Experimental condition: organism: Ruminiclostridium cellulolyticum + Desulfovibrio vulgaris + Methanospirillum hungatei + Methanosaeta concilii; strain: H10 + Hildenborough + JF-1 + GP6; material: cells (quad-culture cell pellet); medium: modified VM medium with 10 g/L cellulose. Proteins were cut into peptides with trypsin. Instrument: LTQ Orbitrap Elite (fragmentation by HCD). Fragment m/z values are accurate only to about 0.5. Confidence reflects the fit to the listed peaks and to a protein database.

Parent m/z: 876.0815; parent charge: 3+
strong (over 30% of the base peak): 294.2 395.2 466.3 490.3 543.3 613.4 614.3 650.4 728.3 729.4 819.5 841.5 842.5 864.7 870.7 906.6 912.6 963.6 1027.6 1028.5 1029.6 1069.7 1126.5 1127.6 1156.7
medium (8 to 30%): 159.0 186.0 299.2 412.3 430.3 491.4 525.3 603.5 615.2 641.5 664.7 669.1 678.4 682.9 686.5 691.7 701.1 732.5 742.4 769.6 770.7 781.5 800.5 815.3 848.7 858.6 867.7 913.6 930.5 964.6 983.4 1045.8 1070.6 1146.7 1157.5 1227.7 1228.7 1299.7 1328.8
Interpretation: LSGTALSNADVNGDGQVDALDFATM[Oxidation]K
Confidence in the match: 99%
Mods: oxidation on M25
Formula: C109H176N30O43S
Matched intensity: 44%
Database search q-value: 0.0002
Protein's organism: Ruminiclostridium cellulolyticum
Neutral mass: 2625.223 Da
Identified fragments: {"y2+": 294.2, "y3+": 395.2, "y4+": 466.3, "y5+": 613.4, "y6+": 728.3, "y7+": 841.5, "y8+": 912.6, "y9+": 1027.6, "y10+": 1126.5, "y14++": 742.4, "y17++": 906.6, "b5+": 430.3, "b6+": 543.3, "b9+": 815.3, "b10+": 930.5, "b17++": 800.5, "b5-H2O+": 412.3, "b6-H2O+": 525.3, "y6+ 13C": 729.4, "y7+ 13C": 842.5, "y8+ 13C": 913.6, "y9+ 13C": 1028.5, "y10+ 13C": 1127.6}